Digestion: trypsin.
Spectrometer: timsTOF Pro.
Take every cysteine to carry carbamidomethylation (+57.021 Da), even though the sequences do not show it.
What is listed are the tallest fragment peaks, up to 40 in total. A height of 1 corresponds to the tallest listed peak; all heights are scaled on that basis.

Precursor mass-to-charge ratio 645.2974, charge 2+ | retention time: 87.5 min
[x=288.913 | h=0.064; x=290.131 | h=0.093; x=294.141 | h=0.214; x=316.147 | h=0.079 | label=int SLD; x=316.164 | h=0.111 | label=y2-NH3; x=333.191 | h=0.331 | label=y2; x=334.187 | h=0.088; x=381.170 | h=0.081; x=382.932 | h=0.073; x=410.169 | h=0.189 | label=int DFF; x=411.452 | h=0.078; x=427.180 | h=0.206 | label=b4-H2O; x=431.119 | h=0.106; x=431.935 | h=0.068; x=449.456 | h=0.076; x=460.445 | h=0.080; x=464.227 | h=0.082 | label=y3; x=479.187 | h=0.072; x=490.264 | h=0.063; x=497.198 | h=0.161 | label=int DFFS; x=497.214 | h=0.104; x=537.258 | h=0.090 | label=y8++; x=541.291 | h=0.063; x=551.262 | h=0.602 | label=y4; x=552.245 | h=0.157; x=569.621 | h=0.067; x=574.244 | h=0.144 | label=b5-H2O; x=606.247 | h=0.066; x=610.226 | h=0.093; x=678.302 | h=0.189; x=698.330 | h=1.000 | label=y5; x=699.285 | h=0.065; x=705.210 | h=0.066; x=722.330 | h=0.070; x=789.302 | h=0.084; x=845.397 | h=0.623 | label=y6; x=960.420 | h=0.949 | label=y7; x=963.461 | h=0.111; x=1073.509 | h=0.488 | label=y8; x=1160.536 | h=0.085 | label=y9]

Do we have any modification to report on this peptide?
No, none to report.

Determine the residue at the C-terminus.
Lysine, written K.

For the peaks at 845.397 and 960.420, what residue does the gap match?
The separation is 115.023, consistent with aspartate (D) at residue mass 115.027.

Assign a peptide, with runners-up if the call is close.
ESLDFFSMWK (99%)